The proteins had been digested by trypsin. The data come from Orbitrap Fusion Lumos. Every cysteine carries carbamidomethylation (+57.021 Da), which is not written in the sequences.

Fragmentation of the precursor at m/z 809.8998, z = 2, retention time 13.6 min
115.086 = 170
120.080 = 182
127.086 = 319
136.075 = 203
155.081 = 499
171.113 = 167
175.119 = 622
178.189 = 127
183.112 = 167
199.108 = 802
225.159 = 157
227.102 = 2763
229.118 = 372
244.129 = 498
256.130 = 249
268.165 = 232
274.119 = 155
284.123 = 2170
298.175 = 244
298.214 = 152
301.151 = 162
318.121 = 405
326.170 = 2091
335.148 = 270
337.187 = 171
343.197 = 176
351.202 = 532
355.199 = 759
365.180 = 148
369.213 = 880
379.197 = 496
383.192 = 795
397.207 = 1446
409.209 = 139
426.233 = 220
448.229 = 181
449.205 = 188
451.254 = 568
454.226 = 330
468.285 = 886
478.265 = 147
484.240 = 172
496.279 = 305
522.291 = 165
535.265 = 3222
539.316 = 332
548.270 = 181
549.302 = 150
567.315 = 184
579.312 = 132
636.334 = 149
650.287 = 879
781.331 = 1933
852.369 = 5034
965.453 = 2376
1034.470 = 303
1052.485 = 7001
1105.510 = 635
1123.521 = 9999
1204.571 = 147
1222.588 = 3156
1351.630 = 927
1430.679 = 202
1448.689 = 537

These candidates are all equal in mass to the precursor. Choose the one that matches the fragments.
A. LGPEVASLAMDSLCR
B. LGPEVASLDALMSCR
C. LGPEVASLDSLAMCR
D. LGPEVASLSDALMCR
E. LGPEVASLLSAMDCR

A - LGPEVASLAMDSLCR.

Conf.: very strong
Fragment matches:
internal GP-CO: 127.086
internal GP: 155.081
b2: 171.113
y1: 175.119
internal PE-CO: 199.108
internal PE: 227.102
internal EV: 229.118
b3: 268.165
internal LC: 274.119
internal GPE: 284.123
y2-NH3: 318.121
internal PEV: 326.170
y2: 335.148
internal ASLA: 343.197
a4: 369.213
b4-H2O: 379.197
internal GPEV: 383.192
b4: 397.207
y3: 448.229
b5-H2O: 478.265
internal PEVAS: 484.240
b5: 496.279
y4: 535.265
a6: 539.316
b6-H2O: 549.302
b6: 567.315
b7-H2O: 636.334
y5: 650.287
y6: 781.331
y7: 852.369
y8: 965.453
y9-H2O: 1034.470
y9: 1052.485
y10-H2O: 1105.510
y10: 1123.521
y11-H2O: 1204.571
y11: 1222.588
y12: 1351.630
y13-H2O: 1430.679
y13: 1448.689